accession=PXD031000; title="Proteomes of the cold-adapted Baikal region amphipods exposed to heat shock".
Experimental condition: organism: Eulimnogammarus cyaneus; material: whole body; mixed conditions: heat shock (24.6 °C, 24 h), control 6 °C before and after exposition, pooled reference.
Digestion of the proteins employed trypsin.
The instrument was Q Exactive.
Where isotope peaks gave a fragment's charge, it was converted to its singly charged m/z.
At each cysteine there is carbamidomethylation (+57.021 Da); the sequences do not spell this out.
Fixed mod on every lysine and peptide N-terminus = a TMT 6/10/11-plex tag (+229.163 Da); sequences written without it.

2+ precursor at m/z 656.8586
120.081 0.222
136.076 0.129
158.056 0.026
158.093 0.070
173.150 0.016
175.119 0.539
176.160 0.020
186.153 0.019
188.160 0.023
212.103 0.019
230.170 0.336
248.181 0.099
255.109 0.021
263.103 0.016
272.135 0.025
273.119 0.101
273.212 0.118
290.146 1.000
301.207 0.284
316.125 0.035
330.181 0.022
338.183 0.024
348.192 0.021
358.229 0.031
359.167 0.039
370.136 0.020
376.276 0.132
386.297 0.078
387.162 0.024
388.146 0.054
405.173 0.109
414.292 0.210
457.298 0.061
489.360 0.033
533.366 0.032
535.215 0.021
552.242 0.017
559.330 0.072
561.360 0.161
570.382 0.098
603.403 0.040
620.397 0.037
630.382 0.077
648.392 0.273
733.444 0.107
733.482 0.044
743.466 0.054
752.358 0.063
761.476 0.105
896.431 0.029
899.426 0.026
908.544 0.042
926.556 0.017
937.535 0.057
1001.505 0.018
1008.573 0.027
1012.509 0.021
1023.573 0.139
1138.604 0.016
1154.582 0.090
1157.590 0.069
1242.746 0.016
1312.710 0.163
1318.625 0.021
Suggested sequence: IAFSLFN(+0.98)DR 0.55; alternatively IAFSFLN(+0.98)DR 0.10; alternatively AIFSFLN(+0.98)DR 0.05; alternatively anything else 0.30
Measured neutral mass: 1311.703 Da
Interpreted peaks (first sequence):
120.081,immonium F
158.093,y1-17
175.119,y1
230.170,cleaved tag
263.103,internal FN(+0.98)
272.135,y2-18
273.119,y2-17
290.146,y2
330.181,internal FSL-18
348.192,internal FSL
386.297,a2
387.162,y3-18
388.146,y3-17
405.173,y3
414.292,b2
533.366,a3
535.215,y4-17
552.242,y4
561.360,b3
620.397,a4
630.382,b4-18
648.392,b4
733.482,a5
743.466,b5-18
752.358,y6
761.476,b5
899.426,y7
908.544,b6
1023.573,b7
1138.604,b8
1312.710,parent